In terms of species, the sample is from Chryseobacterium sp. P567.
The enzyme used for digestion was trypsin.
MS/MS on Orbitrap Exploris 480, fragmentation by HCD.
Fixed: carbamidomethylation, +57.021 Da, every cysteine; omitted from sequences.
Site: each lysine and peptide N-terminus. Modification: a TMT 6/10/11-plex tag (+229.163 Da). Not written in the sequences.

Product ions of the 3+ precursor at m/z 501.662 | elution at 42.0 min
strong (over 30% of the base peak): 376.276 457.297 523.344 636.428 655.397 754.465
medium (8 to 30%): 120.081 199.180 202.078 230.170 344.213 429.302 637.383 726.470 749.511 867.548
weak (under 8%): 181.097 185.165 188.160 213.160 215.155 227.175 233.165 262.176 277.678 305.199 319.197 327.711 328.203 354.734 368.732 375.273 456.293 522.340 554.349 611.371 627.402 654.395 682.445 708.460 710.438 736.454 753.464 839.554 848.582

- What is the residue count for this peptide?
  The peptide has 9 residues.

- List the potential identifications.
  NIPTVLIFK
Assignment confidence: 0.99

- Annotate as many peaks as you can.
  {"y1": 376.276, "y2": 523.344, "y2^2": 262.176, "y3": 636.428, "y4": 749.511, "y5": 848.582, "b1": 344.213, "b2": 457.297, "b3": 554.349, "b4": 655.397, "b5": 754.465, "b6": 867.548, "b4-H2O": 637.383, "b5-H2O": 736.454, "a2": 429.302, "a4": 627.402, "a5": 726.470, "a6": 839.554, "int. VL-CO": 185.165, "int. LI-CO": 199.180, "int. VL": 213.160, "int. LI": 227.175, "imm. F": 120.081, "cleaved tag": 230.170}

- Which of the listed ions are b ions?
  b1, b2, b3, b4, b5 and b6.

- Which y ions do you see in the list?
  y1, y2, y3, y4 and y5.

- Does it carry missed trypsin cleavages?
  The peptide contains none.

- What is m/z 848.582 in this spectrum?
  The ion at m/z 848.582 is y5, corresponding to the last 5 residues (VLIFK), charge 1+.